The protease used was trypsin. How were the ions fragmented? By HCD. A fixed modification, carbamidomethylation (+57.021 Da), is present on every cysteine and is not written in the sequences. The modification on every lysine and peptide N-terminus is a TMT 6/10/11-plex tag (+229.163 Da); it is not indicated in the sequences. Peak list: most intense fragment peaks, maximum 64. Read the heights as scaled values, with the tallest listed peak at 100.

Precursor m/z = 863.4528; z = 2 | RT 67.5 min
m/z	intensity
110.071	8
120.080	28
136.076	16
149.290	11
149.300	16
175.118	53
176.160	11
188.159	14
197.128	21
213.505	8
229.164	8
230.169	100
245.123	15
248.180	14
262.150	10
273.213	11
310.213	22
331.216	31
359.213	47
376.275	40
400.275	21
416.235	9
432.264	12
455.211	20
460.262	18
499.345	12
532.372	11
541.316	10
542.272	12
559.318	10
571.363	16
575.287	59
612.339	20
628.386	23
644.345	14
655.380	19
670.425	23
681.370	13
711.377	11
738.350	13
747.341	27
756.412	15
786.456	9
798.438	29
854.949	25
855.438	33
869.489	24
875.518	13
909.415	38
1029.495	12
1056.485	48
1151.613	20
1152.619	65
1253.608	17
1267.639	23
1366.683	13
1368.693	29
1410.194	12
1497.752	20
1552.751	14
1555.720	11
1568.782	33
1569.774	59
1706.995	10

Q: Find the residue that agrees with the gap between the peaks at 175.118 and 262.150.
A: A gap of 87.032 fits serine (S), residue mass 87.032.

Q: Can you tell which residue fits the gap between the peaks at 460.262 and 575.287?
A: The interval measures 115.025 and matches aspartate (D), residue mass 115.027.

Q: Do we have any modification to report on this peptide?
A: Negative.

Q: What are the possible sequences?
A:
- ETDYNGFPVLVSR [firm]

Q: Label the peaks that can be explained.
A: 230.17 is intact tag, 575.29 is b3+, 175.12 is y1+, 1056.49 is b7+, 359.21 is b1+, 909.42 is b6+, 331.22 is a1+, 120.08 is immonium F, 854.95 is p-NH3++, 670.43 is y6+, 310.21 is internal PVL, 1151.61 is y10+, 460.26 is b2+, 136.08 is immonium Y, 245.12 is y2-NH3+, 738.35 is b4+, 432.26 is a2+, 262.15 is y2+